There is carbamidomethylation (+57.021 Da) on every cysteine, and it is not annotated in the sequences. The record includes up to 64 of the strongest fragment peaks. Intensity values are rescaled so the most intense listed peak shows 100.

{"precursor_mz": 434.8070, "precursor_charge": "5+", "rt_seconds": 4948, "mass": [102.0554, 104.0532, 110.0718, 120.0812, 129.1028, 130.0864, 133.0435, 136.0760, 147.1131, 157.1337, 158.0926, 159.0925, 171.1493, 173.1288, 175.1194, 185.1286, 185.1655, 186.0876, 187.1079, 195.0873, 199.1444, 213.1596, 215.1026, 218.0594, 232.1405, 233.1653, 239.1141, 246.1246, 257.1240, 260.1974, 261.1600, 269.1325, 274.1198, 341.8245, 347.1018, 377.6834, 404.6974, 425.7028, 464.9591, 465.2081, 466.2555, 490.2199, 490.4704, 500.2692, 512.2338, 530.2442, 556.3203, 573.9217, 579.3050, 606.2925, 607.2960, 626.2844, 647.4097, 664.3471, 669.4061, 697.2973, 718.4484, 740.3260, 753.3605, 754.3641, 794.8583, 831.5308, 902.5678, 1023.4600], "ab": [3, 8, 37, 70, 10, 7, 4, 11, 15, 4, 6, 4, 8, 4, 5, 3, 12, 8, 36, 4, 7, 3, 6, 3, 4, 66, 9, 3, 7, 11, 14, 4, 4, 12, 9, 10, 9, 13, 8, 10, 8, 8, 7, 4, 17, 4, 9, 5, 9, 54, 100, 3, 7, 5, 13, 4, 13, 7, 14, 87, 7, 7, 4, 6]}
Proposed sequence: LVTHMGEIEHPWNCPHGR (confidence 95%)
Mods: only the fixed ones | Chemical formula: C94H140N30O26S2 | Calculated mass: 2168.9996 Da | Explained intensity: 18% | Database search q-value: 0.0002 | Organism: Gallus gallus | Precursor neutral mass: 2168.999 Da
Fragment annotation: {"imm. E": 102.06, "imm. M": 104.05, "imm. H": 110.07, "imm. C(cam)": 133.04, "y1-NH3+": 158.09, "imm. W": 159.09, "y1+": 175.12, "a2+": 185.17, "b2+": 213.16, "y2+": 232.14, "y8+++": 341.82, "y4+": 466.26, "y8++": 512.23, "y13+++": 530.24, "y14+++": 573.92, "y5+": 626.28, "y6+": 740.33, "y13++": 794.86, "y8+": 1023.46}

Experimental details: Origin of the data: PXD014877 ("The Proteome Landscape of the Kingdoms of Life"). The sample: organism: Gallus gallus; fraction: high-pH fraction 7. The digestion used trypsin. The instrument in this experiment was Q Exactive; ions were fragmented by HCD.